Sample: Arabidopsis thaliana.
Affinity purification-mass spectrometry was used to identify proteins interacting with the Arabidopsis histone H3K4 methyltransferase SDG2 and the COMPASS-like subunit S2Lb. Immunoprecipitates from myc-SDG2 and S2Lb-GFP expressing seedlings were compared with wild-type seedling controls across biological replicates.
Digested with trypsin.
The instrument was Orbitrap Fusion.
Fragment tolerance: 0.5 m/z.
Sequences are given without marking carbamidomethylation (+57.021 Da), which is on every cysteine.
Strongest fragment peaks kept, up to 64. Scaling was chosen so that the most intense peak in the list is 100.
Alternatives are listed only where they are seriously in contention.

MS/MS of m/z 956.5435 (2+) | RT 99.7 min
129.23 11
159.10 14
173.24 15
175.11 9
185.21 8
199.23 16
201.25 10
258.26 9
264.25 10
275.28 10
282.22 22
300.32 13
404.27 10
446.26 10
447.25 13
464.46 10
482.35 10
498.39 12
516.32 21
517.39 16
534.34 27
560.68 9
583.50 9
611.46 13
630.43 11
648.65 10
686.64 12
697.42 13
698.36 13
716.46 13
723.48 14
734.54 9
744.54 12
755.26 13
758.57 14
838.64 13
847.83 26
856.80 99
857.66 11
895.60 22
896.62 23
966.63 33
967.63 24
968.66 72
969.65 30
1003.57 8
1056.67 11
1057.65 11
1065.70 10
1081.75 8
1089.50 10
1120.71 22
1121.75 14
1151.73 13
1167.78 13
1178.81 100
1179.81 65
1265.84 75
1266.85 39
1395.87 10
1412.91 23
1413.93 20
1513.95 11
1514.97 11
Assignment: SLPTTFSPIPLQLLEQK
Estimated confidence: almost certain, 99%
Modified residues: none | Mass error: +0.4 ppm | Intensity explained: 55%
Ions assigned:
129.23 11 ?
159.10 14 ?
173.24 15 a2
175.11 9 ?
185.21 8 ?
199.23 16 ?
201.25 10 b2
258.26 9 y2-NH3
264.25 10 ?
275.28 10 y2
282.22 22 ?
300.32 13 ?
404.27 10 y3
446.26 10 ?
447.25 13 ?
464.46 10 ?
482.35 10 b5-H2O
498.39 12 ?
516.32 21 ?
517.39 16 y4
534.34 27 ?
560.68 9 ?
583.50 9 ?
611.46 13 ?
630.43 11 y5
648.65 10 ?
686.64 12 ?
697.42 13 ?
698.36 13 ?
716.46 13 b7-H2O
723.48 14 ?
734.54 9 b7
744.54 12 ?
755.26 13 ?
758.57 14 y6
838.64 13 ?
847.83 26 ?
856.80 99 y15++
857.66 11 ?
895.60 22 ?
896.62 23 ?
966.63 33 ?
967.63 24 ?
968.66 72 y8
969.65 30 y8 isotope
1003.57 8 ?
1056.67 11 ?
1057.65 11 ?
1065.70 10 ?
1081.75 8 y9
1089.50 10 ?
1120.71 22 ?
1121.75 14 ?
1151.73 13 ?
1167.78 13 ?
1178.81 100 y10
1179.81 65 y10 isotope
1265.84 75 y11
1266.85 39 y11 isotope
1395.87 10 b13
1412.91 23 y12
1413.93 20 y12 isotope
1513.95 11 y13
1514.97 11 y13 isotope